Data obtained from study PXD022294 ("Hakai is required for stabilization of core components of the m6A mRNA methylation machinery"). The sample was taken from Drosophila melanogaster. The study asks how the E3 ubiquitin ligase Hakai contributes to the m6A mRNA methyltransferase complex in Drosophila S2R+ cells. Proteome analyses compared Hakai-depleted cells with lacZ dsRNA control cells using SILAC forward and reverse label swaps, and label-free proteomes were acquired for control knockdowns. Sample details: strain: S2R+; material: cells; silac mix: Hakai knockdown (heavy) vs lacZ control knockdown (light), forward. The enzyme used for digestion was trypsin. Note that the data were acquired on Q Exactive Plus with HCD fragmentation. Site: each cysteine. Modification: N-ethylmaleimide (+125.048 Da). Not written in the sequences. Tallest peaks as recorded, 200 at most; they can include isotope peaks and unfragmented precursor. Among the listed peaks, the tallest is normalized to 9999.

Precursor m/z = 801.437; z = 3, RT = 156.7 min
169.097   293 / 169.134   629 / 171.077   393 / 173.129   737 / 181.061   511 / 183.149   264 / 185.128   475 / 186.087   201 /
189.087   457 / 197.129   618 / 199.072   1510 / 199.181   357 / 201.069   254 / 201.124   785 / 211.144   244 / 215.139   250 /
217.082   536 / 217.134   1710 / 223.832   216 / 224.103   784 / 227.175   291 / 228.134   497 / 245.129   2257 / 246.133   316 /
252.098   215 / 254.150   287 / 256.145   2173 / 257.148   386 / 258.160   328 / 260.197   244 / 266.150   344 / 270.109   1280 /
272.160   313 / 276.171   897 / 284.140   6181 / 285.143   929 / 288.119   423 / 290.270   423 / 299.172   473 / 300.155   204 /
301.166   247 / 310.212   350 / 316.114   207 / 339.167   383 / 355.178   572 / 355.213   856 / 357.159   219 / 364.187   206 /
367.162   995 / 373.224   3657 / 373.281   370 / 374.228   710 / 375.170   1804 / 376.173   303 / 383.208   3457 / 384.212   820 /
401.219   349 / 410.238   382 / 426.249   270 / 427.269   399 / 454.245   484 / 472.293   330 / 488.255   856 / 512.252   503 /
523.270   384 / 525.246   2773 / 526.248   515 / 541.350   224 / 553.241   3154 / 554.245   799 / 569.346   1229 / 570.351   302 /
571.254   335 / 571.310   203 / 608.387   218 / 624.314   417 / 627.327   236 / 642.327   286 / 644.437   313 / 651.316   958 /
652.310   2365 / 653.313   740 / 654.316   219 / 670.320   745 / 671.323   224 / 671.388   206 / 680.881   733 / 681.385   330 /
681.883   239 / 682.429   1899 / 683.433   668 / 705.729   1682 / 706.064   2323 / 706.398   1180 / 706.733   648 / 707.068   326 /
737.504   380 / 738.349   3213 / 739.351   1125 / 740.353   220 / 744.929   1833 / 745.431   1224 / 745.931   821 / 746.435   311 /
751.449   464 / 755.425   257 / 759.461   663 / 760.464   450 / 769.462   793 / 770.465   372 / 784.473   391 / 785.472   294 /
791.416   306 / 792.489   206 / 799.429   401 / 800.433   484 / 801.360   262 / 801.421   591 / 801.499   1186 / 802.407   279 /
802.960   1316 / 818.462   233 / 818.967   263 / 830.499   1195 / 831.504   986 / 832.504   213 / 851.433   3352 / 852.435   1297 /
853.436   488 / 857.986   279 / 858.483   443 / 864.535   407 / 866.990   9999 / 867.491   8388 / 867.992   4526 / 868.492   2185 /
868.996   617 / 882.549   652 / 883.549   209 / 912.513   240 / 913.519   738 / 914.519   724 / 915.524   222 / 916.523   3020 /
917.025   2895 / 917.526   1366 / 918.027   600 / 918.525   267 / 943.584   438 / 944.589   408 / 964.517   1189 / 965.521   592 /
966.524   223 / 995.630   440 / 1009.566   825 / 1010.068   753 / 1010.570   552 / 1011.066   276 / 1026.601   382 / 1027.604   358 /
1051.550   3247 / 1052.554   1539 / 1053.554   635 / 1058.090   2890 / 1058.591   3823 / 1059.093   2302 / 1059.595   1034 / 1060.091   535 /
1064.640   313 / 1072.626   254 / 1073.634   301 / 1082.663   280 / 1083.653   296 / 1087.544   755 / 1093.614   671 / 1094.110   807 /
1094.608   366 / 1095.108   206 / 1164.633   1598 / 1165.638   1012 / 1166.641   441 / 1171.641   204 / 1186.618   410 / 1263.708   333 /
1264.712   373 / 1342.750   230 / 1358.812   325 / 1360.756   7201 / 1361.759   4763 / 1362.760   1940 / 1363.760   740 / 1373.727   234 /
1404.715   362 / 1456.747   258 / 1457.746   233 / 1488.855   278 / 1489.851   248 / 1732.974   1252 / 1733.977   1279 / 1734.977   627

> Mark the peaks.
866.99 -> y14 2+, 867.49 -> y14 2+ isotope, 1360.76 -> y11, 284.14 -> int. PW, 1361.76 -> y11 isotope, 867.99 -> y14 2+ 2nd isotope, 1058.59 -> y17 2+ isotope, 373.22 -> int. PFK, 383.21 -> int. PWV, 851.43 -> y6, 1051.55 -> y8, 738.35 -> y5, 553.24 -> b5-H2O, 916.52 -> y15 2+, 917.03 -> y15 2+ isotope, 1058.09 -> y17 2+, 652.31 -> b6-H2O, 706.06 -> y17 3+ isotope, 1059.09 -> y17 2+ 2nd isotope, 245.13 -> int. PF, 868.49 -> y14 2+ 3rd isotope, 256.15 -> int. PW-CO, 1362.76 -> y11 2nd isotope, 682.43 -> int. PFKPVL, 744.93 -> y12 2+, 375.17 -> y2, 217.13 -> int. PF-CO, 705.73 -> y17 3+, 1164.63 -> y9, 1052.55 -> y8 isotope, 199.07 -> b2-H2O, 917.53 -> y15 2+ 2nd isotope, 852.44 -> y6 isotope, 270.11 -> b3-H2O, 1733.98 -> y14 isotope, 1732.97 -> y14, 569.35 -> int. PFKPV, 745.43 -> y12 2+ isotope, 964.52 -> y7, 706.40 -> y17 3+ 2nd isotope, 739.35 -> y5 isotope, 1059.60 -> y17 2+ 3rd isotope, 1165.64 -> y9 isotope, 367.16 -> b4-H2O, 651.32 -> y4, 285.14 -> int. PW isotope, 276.17 -> int. FK, 488.26 -> y3, 1009.57 -> y16 2+, 745.93 -> y12 2+ 2nd isotope, 384.21 -> int. PWV isotope, 1094.11 -> y18 2+ isotope, 554.25 -> b5-H2O isotope, 201.12 -> int. LS, 1010.07 -> y16 2+ isotope, 670.32 -> b6, 653.31 -> b6-H2O isotope, 1363.76 -> y11 3rd isotope, 173.13 -> int. LS-CO, 680.88 -> y11 2+, 374.23 -> int. PFK isotope, 1093.61 -> y18 2+, 683.43 -> int. PFKPVL isotope, 706.73 -> y17 3+ 3rd isotope, 1053.55 -> y8 2nd isotope, 169.13 -> int. VP-CO, 1734.98 -> y14 2nd isotope, 197.13 -> int. VP, 918.03 -> y15 2+ 3rd isotope, 965.52 -> y7 isotope, 355.18 -> int. APW, 1010.57 -> y16 2+ 2nd isotope, 217.08 -> b2, 853.44 -> y6 2nd isotope, 454.25 -> int. APWV, 189.09 -> a2, 858.48 -> y14-NH3 2+, 1166.64 -> y9 2nd isotope, 288.12 -> b3, 257.15 -> int. PW-CO isotope, 1264.71 -> y10 isotope, 1094.61 -> y18 2+ 2nd isotope, 199.18 -> int. LL-CO, 310.21 -> int. PVL, 571.25 -> b5, 1263.71 -> y10, 681.39 -> y11 2+ isotope, 472.29 -> int. VPFK, 246.13 -> int. PF isotope, 746.44 -> y12 2+ 3rd isotope, 376.17 -> y2 isotope, 570.35 -> int. PFKPV isotope, 169.10 -> int. AP, 227.18 -> int. LL, 642.33 -> a6, 857.99 -> y14-H2O 2+, 1488.86 -> y12, 1011.07 -> y16 2+ 3rd isotope, 818.97 -> y13 2+ isotope, 755.43 -> int. PWVPFK, 1489.85 -> y12 isotope, 681.88 -> y11 2+ 2nd isotope, 627.33 -> int. PWVPF, 818.46 -> y13 2+, 1342.75 -> y11-H2O, 671.32 -> b6 isotope, 966.52 -> y7 2nd isotope, 740.35 -> y5 2nd isotope, 357.16 -> y2-H2O, 654.32 -> b6-H2O 2nd isotope, 364.19 -> int. LSY, 1095.11 -> y18 2+ 3rd isotope

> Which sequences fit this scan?
- ESAPWVPFKPVLSLLSYLCK (99%)